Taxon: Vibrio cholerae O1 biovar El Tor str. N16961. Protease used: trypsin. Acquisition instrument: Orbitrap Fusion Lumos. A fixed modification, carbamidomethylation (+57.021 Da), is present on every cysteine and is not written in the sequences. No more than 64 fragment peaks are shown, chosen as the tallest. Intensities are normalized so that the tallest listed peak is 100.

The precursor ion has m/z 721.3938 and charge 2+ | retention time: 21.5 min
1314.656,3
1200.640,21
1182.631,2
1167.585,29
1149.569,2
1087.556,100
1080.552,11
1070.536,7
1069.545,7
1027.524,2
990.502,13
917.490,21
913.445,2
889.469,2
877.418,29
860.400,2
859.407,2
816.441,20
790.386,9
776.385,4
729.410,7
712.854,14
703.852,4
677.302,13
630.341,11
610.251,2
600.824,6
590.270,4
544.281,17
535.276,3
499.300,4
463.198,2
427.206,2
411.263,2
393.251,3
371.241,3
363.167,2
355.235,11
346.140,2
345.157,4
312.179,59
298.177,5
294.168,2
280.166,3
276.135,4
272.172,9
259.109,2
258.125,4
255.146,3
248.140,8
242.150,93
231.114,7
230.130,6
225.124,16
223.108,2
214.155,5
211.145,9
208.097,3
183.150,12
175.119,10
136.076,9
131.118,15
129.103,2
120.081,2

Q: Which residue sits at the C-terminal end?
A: That is arginine (R).

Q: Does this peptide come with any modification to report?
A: No.

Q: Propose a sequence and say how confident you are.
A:
1. LQLPLSLSYDHR (99%)

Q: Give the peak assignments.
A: 175.12: y1; 312.18: y2; 427.21: y3; 590.27: y4; 677.30: y5; 790.39: y6; 877.42: y7; 990.50: y8; 1087.56: y9; 544.28: y9(2+); 1200.64: y10; 600.82: y10(2+); 242.15: b2; 355.24: b3; 294.17: y2-H2O; 859.41: y7-H2O; 1069.55: y9-H2O; 1070.54: y9-NH3; 535.28: y9-H2O(2+); 1182.63: y10-H2O; 225.12: b2-NH3; 214.16: a2; 183.15: int LP-CO; 211.15: int LP; 280.17: int PLS-H2O; 298.18: int PLS; 411.26: int LPLS; 136.08: Imm-Y

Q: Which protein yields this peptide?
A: Acetyltransferase component of pyruvate dehydrogenase complex (VC_2413, Q9KPF5), residues 598 to 609.

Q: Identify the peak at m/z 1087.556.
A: The identity of the m/z 1087.556 peak is y9: the last 9 residues (PLSLSYDHR), charge 1+.

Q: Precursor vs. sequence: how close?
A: The calculated m/z equals 721.3935; accordingly, the error equals +0.4 ppm.

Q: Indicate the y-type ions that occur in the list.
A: y1, y2, y3, y4, y5, y6, y7, y8, y9 and y10.